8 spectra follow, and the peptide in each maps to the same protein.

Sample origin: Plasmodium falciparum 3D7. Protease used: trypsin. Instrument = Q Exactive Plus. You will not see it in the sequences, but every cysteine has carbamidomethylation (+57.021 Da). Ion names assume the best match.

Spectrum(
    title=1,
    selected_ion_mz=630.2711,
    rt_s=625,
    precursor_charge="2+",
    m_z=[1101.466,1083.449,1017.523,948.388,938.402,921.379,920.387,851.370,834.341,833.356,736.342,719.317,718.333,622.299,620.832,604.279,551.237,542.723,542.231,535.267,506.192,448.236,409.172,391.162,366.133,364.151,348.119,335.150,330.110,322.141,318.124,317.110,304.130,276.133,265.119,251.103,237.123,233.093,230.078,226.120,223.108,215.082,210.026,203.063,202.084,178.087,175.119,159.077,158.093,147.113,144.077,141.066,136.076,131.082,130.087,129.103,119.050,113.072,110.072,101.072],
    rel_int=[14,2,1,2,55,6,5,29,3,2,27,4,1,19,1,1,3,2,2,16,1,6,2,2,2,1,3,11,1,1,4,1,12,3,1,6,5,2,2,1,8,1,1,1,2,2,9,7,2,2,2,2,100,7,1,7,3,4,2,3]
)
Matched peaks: 136.076 [immonium Y] | 938.402 [y8] | 851.370 [y7] | 736.342 [y6] | 622.299 [y5] | 535.267 [y4] | 1101.466 [y9] | 304.130 [b3-H2O] | 335.150 [y2] | 175.119 [y1] | 223.108 [int(YS-CO)] | 159.077 [b2] | 131.082 [a2] | 448.236 [y3] | 251.103 [int(YS)] | 921.379 [y8-NH3] | 920.387 [y8-H2O] | 237.123 [int(TY-CO)] | 318.124 [y2-NH3] | 719.317 [y6-NH3] | 834.341 [y7-NH3] | 348.119 [int(YSD-H2O)] | 551.237 [y9^2+] | 141.066 [b2-H2O] | 409.172 [b4] | 1083.449 [y9-H2O] | 542.231 [y9-H2O^2+] | 542.723 [y9-NH3^2+] | 202.084 [int(NS)] | 391.162 [b4-H2O] | 233.093 [int(YS-H2O)] | 366.133 [int(YSD)] | 158.093 [y1-NH3] | 833.356 [y7-H2O] | 230.078 [int(DN)] | 506.192 [b5-H2O] | 265.119 [int(TY)] | 322.141 [b3] | 718.333 [y6-H2O] | 317.110 [int(SDN)]
Peptide: GTYSDNSSICR
Assignment confidence: confident
Runners-up: nothing close

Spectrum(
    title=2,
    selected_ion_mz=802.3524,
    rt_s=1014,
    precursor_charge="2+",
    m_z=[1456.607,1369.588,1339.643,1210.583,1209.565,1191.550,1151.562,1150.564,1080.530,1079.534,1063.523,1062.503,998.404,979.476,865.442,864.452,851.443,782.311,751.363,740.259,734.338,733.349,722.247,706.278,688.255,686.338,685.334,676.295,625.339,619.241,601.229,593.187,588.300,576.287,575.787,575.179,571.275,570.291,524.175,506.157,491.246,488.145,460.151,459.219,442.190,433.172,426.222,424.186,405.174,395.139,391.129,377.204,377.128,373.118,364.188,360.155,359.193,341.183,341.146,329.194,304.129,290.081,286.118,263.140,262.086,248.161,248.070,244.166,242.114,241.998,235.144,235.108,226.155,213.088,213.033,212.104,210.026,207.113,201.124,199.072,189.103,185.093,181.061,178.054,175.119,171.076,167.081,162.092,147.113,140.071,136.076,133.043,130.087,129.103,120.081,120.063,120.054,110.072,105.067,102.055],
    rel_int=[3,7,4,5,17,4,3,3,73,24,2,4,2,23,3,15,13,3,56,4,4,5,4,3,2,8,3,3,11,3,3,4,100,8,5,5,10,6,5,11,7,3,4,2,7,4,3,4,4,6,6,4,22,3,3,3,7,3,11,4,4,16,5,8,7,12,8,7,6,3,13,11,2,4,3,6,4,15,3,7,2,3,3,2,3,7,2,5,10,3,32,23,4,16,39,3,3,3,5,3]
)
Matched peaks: 588.300 [y5] | 1080.530 [y9] | 751.363 [y6] | 120.081 [immonium F] | 136.076 [immonium Y] | 979.476 [y8] | 133.043 [immonium C(cam)] | 377.128 [b3-H2O] | 1209.565 [y10] | 290.081 [int(CE)] | 129.103 [y1-H2O] | 207.113 [a2] | 864.452 [y7] | 248.161 [y2] | 506.157 [int(CETD)] | 341.146 [int(PNE)] | 235.108 [b2] | 571.275 [y5-NH3] | 147.113 [y1] | 248.070 [int(SC)] | 262.086 [int(CE-CO)] | 442.190 [int(PNET)] | 491.246 [y4] | 1369.588 [y11] | 359.193 [y3-H2O] | 391.129 [int(CET)] | 395.139 [b3] | 570.291 [y5-H2O] | 212.104 [int(PN)] | 733.349 [y6-H2O] | 1191.550 [y10-H2O] | 377.204 [y3] | 1062.503 [y9-H2O] | 740.259 [b6] | 722.247 [b6-H2O] | 130.087 [y1-NH3] | 734.338 [y6-NH3] | 373.118 [int(CET-H2O)] | 676.295 [y11-H2O^2+] | 102.055 [immonium E]
Peptide: FSCETDIYPNETK
Assignment confidence: confident
Runners-up: nothing close
Probable co-eluting peptide: YVTSAPMPEPQAPGR/2 at m/z 800.90, with 175.119 [y1] | 263.140 [b2] | 329.194 [y3] | 364.188 [b3] | 625.339 [y6] | 851.443 [y8] | 1079.534 [y10] | 1150.564 [y11]

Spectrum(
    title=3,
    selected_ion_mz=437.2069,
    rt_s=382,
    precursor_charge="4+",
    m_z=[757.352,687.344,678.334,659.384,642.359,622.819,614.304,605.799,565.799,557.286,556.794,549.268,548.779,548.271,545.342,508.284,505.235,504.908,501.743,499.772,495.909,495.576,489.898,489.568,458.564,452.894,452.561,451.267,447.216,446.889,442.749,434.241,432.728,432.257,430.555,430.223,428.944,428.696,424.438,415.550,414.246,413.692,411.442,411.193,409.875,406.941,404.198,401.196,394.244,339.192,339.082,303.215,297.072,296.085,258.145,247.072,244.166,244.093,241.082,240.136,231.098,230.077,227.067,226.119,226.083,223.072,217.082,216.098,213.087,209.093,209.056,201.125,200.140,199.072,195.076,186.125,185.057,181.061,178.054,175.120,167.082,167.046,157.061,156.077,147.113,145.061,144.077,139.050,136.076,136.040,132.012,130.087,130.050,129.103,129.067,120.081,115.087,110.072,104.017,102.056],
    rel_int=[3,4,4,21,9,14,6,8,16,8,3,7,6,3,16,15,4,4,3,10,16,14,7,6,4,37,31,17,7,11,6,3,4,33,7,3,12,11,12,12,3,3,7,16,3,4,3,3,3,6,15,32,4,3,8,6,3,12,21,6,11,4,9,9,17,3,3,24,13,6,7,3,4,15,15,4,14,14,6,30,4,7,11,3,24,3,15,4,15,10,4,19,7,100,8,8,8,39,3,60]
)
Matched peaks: 102.056 [immonium E] | 432.257 [y3] | 303.215 [y2] | 175.120 [y1] | 216.098 [a2] | 659.384 [y5] | 451.267 [y7^2+] | 226.083 [b2-H2O] | 545.342 [y4] | 565.799 [y9^2+] | 508.284 [y8^2+] | 622.819 [y10^2+] | 244.093 [b2] | 415.550 [y10^3+] | 499.772 [y8-NH3^2+] | 642.359 [y5-NH3] | 227.067 [b2-NH3] | 557.286 [y9-NH3^2+] | 339.192 [y8^3+] | 614.304 [y10-NH3^2+] | 442.749 [y7-NH3^2+] | 687.344 [y11^2+] | 458.564 [y11^3+] | 678.334 [y11-H2O^2+] | 394.244 [y6^2+] | 414.246 [y3-H2O] | 556.794 [y9-H2O^2+]
Peptide: NEEENDNNKNIEKR
Assignment confidence: confident
Runners-up: nothing close

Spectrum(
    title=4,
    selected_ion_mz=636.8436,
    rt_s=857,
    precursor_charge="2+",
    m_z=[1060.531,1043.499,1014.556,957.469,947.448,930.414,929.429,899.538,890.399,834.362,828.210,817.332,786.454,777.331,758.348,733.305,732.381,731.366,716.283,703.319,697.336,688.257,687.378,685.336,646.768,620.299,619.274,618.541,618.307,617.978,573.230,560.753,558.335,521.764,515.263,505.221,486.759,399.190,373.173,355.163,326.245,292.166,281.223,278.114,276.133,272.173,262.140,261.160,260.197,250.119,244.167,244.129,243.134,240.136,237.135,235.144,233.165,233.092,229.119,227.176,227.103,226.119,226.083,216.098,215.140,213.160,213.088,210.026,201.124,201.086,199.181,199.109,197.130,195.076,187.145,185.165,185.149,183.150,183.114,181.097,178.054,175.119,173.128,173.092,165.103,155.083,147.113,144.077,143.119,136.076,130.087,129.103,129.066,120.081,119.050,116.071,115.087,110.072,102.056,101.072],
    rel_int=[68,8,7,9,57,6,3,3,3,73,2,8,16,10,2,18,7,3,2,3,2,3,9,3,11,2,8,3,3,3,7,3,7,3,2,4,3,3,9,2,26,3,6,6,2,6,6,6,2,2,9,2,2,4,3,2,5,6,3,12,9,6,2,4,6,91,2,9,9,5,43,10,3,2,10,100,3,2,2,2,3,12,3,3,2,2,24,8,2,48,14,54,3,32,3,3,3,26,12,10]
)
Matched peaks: 185.165 [a2] | 213.160 [b2] | 834.362 [y7] | 1060.531 [y9] | 947.448 [y8] | 129.103 [y1-H2O] | 199.181 [int(II-CO)] | 326.245 [b3] | 147.113 [y1] | 130.087 [y1-NH3] | 102.056 [immonium E] | 227.176 [int(II)] | 187.145 [int(IT-CO)] | 373.173 [y3-H2O] | 1043.499 [y9-NH3] | 817.332 [y7-NH3] | 619.274 [y5] | 215.140 [int(IT)] | 262.140 [y2] | 930.414 [y8-NH3] | 216.098 [int(TN)] | 929.429 [y8-H2O] | 521.764 [y9-H2O^2+] | 197.130 [int(IT-H2O)] | 716.283 [y6-NH3] | 244.129 [y2-H2O]
Peptide: VIIITNNNEDK
Assignment confidence: confident
Runners-up: nothing close

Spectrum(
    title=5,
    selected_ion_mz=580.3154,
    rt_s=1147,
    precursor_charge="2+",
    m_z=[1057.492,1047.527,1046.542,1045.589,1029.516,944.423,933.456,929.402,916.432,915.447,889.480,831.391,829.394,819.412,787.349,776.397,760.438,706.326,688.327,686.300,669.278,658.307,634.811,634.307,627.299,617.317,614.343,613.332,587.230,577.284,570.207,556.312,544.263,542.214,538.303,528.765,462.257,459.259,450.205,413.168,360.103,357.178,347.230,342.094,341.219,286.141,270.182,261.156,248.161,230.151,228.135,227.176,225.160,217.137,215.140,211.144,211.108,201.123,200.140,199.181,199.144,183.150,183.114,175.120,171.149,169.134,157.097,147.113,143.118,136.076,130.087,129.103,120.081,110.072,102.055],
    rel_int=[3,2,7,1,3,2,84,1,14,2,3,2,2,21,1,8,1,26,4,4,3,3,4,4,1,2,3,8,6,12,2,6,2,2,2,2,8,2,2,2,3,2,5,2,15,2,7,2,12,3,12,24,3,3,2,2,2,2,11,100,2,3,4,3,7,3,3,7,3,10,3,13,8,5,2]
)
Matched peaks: 199.181 [a2] | 933.456 [y8] | 706.326 [y6] | 227.176 [b2] | 819.412 [y7] | 341.219 [b3] | 916.432 [y8-NH3] | 129.103 [y1-H2O] | 577.284 [y5] | 228.135 [int(IN)] | 248.161 [y2] | 200.140 [int(IN-CO)] | 462.257 [y4] | 147.113 [y1] | 1046.542 [y9] | 347.230 [y3] | 183.114 [int(VT-H2O)] | 360.103 [int(EDD)] | 130.087 [y1-NH3] | 1029.516 [y9-NH3] | 230.151 [y2-H2O] | 201.123 [int(VT)] | 342.094 [int(EDD-H2O)] | 915.447 [y8-H2O] | 357.178 [int(NLE)] | 102.055 [immonium E]
Peptide: LINLEDDVTK
Assignment confidence: confident
Runners-up: nothing close

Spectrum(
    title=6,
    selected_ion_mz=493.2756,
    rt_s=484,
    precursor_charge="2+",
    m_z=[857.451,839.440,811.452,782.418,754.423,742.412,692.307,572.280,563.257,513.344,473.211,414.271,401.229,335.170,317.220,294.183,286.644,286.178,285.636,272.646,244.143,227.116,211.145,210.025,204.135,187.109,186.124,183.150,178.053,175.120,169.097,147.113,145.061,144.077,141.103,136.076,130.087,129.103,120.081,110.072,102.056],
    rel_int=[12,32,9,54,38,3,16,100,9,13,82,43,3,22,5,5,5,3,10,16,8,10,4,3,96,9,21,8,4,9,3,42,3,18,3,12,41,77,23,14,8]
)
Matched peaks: 572.280 [b5] | 204.135 [y2] | 473.211 [b4] | 129.103 [y1-H2O] | 782.418 [b7] | 414.271 [y4] | 147.113 [y1] | 130.087 [y1-NH3] | 754.423 [a7] | 839.440 [b8] | 335.170 [b6^2+] | 186.124 [y2-H2O] | 513.344 [y5] | 227.116 [b2-NH3] | 187.109 [y2-NH3] | 183.150 [int(PL-CO)] | 244.143 [b2] | 286.644 [b5^2+] | 317.220 [y3] | 211.145 [int(PL)] | 742.412 [y7]
Peptide: SRNDVPLGK
Assignment confidence: confident
Runners-up: nothing close

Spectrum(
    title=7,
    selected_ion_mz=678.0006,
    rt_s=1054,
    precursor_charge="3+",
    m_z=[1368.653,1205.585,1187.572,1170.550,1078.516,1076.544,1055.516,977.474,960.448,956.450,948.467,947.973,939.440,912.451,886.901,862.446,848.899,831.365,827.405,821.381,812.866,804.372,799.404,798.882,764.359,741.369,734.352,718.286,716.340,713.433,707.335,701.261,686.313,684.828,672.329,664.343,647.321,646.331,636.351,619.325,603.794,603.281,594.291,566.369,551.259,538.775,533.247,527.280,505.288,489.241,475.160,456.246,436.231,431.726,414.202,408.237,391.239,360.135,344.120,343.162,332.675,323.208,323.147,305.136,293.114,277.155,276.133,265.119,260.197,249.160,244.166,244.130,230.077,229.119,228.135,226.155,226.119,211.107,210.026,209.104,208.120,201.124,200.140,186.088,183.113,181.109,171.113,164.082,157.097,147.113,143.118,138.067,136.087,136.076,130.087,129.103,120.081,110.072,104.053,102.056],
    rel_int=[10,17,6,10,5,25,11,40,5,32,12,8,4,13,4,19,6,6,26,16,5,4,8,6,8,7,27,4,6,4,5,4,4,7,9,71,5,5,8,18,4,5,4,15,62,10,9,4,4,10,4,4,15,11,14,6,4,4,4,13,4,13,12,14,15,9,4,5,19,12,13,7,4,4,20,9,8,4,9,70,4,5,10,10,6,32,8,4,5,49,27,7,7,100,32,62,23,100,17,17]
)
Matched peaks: 136.076 [immonium Y] | 110.072 [immonium H] | 664.343 [b6] | 209.104 [b2] | 551.259 [b5] | 129.103 [y1-H2O] | 147.113 [y1] | 977.474 [y8] | 181.109 [a2] | 956.450 [b8] | 130.087 [y1-NH3] | 734.352 [y6] | 827.405 [b7] | 1076.544 [y9] | 228.135 [int(NI)] | 862.446 [y7] | 260.197 [y2] | 619.325 [y5] | 102.056 [immonium E] | 1205.585 [y10] | 104.053 [immonium M] | 821.381 [b14^2+] | 293.114 [int(YE)] | 436.231 [b4] | 305.136 [b3-H2O] | 414.202 [int(ANID)] | 343.162 [int(NID)] | 912.451 [y15^2+] | 948.467 [y16^2+ isotope] | 323.147 [b3] | 249.160 [int(IY-CO)] | 1055.516 [b9] | 431.726 [y7^2+] | 1368.653 [y11] | 186.088 [int(AN)] | 200.140 [int(NI-CO)] | 538.775 [y9^2+] | 489.241 [y8^2+] | 1170.550 [b10] | 277.155 [int(IY)] | 672.329 [precursor-NH3^3+] | 533.247 [b5-H2O] | 947.973 [y16^2+] | 636.351 [a6] | 764.359 [b13^2+] | 244.130 [int(DK)] | 741.369 [y12^2+] | 684.828 [y11^2+] | 716.340 [y6-H2O] | 408.237 [a4] | 798.882 [y13^2+] | 1187.572 [y10-H2O] | 812.866 [b14-NH3^2+] | 201.124 [int(ID-CO)] | 707.335 [b12^2+] | 960.448 [y8-NH3] | 646.331 [b6-H2O] | 647.321 [b6-NH3] | 265.119 [int(YE-CO)] | 360.135 [int(NNM)] | 594.291 [y10-H2O^2+] | 475.160 [int(DNNM)] | 886.901 [b15^2+] | 456.246 [int(NIDI)] | 332.675 [b6^2+] | 230.077 [int(DN)] | 276.133 [b5^2+] | 229.119 [int(ID)] | 344.120 [int(DNN)] | 391.239 [y3]
Peptide: HANIDIYEVDKDNNMIK
Assignment confidence: confident
Runners-up: nothing close

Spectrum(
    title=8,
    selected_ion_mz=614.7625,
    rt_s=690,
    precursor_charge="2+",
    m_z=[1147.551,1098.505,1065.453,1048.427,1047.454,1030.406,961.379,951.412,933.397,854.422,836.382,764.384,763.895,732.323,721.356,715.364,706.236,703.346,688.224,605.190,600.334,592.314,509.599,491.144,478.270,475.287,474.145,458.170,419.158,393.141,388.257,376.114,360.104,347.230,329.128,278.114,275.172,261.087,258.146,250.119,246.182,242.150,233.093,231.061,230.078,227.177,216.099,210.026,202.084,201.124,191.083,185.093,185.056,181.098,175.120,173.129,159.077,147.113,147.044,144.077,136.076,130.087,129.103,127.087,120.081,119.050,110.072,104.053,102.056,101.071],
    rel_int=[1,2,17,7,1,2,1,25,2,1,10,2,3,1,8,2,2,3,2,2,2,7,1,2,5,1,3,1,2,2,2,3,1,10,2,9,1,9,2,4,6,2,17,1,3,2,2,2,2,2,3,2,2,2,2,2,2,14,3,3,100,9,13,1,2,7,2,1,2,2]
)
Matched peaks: 136.076 [immonium Y] | 951.412 [y8] | 1065.453 [y9] | 147.113 [y1] | 129.103 [y1-H2O] | 836.382 [y7] | 347.230 [y3] | 130.087 [y1-NH3] | 261.087 [b2-NH3] | 278.114 [b2] | 721.356 [y6] | 1048.427 [y9-NH3] | 592.314 [y5] | 246.182 [y2] | 478.270 [y4] | 250.119 [a2] | 474.145 [int(NDDE)] | 376.114 [b3-NH3] | 703.346 [y6-H2O] | 230.078 [int(ND)] | 393.141 [b3] | 491.144 [b4-NH3] | 173.129 [int(TV-CO)] | 102.056 [immonium E] | 933.397 [y8-H2O] | 202.084 [int(ND-CO)] | 201.124 [int(TV)] | 104.053 [immonium M] | 360.104 [int(DDE)] | 231.061 [int(DD)]
Peptide: YNDDENMTVK
Assignment confidence: confident
Runners-up: nothing close

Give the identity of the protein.
LCCL domain-containing protein (PF3D7_1475500, Q8IK83).